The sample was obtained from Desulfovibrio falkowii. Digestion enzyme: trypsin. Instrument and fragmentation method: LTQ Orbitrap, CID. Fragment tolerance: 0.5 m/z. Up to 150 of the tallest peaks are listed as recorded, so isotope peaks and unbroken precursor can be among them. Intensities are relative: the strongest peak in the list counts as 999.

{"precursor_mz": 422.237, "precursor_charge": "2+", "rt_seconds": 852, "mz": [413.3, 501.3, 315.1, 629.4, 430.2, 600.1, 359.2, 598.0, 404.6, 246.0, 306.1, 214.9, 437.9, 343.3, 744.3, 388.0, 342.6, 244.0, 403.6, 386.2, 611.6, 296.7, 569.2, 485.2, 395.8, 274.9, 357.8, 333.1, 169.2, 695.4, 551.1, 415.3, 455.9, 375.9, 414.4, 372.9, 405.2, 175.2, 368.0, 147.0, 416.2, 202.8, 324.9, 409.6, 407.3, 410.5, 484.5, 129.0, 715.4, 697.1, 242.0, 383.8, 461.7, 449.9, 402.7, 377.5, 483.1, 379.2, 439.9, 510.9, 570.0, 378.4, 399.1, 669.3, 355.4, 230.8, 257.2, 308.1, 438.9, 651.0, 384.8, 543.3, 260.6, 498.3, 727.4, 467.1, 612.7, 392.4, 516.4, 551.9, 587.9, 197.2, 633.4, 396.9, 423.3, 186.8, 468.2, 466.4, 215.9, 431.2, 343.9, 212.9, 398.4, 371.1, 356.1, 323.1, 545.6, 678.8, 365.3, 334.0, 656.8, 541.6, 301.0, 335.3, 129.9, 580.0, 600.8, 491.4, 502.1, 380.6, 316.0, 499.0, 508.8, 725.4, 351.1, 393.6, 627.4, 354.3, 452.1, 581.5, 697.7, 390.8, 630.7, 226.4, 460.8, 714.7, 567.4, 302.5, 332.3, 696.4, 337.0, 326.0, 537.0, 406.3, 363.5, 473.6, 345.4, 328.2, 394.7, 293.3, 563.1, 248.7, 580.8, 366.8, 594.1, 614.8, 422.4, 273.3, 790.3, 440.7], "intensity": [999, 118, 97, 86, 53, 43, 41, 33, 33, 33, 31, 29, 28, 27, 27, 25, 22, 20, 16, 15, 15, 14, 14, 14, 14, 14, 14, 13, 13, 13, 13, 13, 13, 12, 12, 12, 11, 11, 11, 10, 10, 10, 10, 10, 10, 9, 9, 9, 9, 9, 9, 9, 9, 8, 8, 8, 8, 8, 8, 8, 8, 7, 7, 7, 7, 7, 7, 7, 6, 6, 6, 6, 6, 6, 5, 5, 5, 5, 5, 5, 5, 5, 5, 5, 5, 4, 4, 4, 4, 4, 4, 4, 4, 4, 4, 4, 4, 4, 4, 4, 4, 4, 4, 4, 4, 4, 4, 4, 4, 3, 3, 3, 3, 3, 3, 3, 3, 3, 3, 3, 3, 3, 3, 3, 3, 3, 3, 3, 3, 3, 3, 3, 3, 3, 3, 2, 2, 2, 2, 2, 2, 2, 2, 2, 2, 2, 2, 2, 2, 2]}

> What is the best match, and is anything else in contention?
VDQAALAR
P(correct): 0.99
Other candidates: none

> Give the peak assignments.
413.3 precursor-18^2; 501.3 y5; 315.1 a3; 629.4 y6; 430.2 y4; 359.2 y3; 246.0 y2; 214.9 b2; 343.3 b3; 744.3 y7; 431.2 y4 isotope; 502.1 y5 isotope

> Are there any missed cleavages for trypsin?
No, none.

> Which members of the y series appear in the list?
y2, y3, y4, y5, y6 and y7.

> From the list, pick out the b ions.
b2 and b3.